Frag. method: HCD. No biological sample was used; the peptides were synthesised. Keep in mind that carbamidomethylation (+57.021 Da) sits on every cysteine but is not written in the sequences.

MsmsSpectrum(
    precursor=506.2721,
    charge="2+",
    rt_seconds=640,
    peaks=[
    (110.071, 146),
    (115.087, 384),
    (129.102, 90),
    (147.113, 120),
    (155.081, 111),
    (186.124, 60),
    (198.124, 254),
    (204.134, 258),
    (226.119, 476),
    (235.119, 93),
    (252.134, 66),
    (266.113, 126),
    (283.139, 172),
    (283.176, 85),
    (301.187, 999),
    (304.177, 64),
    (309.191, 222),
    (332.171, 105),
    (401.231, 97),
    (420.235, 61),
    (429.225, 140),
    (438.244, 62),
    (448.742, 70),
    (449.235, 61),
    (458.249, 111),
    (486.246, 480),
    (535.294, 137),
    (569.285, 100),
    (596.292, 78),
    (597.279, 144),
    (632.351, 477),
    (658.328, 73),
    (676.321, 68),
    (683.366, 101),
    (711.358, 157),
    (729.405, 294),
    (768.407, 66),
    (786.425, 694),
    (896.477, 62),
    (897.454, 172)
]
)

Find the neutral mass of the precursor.
Applying (m/z − 1.00728) × 2 yields 1010.530 Da.

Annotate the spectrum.
y1+ +K at 147.11, y2+ +G at 204.13, y3+ +P at 301.19, y4+ +H at 438.24, y5+ +P at 535.29, y6+ +P at 632.35, y7+ +P at 729.41, y8+ +G at 786.43, b2+ +PQ at 226.12, b3+ +G at 283.14, b7+ at 711.36, y1-H2O+ at 129.10, y2-H2O+ at 186.12, y3-H2O+ at 283.18, y4-H2O+ at 420.24, y9-NH3+ at 897.45, y9-NH3++ at 449.24, b3-NH3+ at 266.11, a2+ at 198.12, a7+ at 683.37, internal GP at 155.08, internal PH at 235.12, internal GPP at 252.13, internal PPH at 332.17, internal PPPH at 429.23, internal PPHPG at 486.25, immonium H at 110.07

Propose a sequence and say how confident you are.
  PQGPPPHPGK (0.99)